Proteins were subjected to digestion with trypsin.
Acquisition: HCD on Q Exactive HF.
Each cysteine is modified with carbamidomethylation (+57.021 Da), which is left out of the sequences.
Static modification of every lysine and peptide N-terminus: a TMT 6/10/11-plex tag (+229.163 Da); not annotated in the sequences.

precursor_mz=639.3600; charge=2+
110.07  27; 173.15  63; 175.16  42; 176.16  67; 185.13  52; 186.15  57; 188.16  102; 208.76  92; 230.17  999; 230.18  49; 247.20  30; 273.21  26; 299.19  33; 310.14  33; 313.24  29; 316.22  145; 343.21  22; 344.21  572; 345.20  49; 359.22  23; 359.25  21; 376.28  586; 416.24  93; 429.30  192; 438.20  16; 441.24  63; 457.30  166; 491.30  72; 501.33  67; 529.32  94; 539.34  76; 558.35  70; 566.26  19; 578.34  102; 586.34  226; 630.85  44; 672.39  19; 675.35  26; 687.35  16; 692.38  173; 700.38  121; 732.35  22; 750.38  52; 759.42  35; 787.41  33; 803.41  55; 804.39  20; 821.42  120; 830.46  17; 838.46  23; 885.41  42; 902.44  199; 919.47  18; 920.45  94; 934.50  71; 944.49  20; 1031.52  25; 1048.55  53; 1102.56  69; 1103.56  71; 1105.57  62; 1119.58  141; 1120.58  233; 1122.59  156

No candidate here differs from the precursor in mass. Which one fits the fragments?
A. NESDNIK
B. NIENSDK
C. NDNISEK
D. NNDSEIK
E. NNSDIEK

Choice B, NIENSDK. Per candidate, the matched b and y ions number 4 for A, 12 for B, 4 for C, 4 for D and 4 for E.

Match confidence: near certain, 99%
Fragment matches:
tag ion	230.17
y1	376.28
b1	344.21
b3	586.34
b6	902.44
a2	429.30
y4	692.38
b2	457.30
a1	316.22
b4	700.38
y5	821.42
y3	578.34
y2	491.30
y6	934.50
a3	558.35
y5-18	803.41
precursor-17^2	630.85
b6-17	885.41
a5	759.42
b5	787.41
y4-17	675.35
y1-17	359.25
y5-17	804.39
a4	672.39